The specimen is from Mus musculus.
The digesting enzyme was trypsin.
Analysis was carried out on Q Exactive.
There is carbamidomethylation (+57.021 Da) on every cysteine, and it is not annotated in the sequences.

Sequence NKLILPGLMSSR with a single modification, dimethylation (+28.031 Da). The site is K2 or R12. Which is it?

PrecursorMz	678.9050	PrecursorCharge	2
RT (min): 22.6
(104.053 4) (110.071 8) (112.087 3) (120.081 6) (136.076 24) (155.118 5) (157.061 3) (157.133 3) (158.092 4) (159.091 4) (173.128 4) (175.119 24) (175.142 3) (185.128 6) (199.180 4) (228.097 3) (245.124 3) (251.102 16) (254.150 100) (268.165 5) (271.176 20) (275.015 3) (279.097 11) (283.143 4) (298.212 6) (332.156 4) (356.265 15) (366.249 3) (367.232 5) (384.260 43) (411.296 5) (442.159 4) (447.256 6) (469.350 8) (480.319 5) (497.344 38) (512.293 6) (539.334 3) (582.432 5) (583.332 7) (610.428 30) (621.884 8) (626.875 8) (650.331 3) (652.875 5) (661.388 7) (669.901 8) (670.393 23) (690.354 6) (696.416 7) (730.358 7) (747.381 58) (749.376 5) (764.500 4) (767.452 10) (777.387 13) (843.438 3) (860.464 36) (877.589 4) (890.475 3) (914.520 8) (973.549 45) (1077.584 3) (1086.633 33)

K2, not R12, is consistent with b3 at 384.260, y7 at 747.381 and y9 at 973.549. Position of the modification: K2. Written out: NK[+28.0313]LILPGLMSSR.

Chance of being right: 90%
Annotated peaks:
254.150  b2-NH3
747.381  y7
973.549  y9
384.260  b3
497.344  b4
860.464  y8
1086.633  y10
610.428  b5
175.119  y1
670.393  p-NH3^2
271.176  b2
356.265  a3
621.884  y11^2
469.350  a4
669.901  p-H2O^2
583.332  b11-NH3^2
730.358  y7-NH3
268.165  int LPG
367.232  b3-NH3
582.432  a5
480.319  b4-NH3
158.092  y1-NH3
104.053  immonium M
877.589  b8
332.156  y3-NH3
764.500  b7
843.438  y8-NH3
245.124  y2-NH3
366.249  b3-H2O
112.087  immonium R-NH3
650.331  y6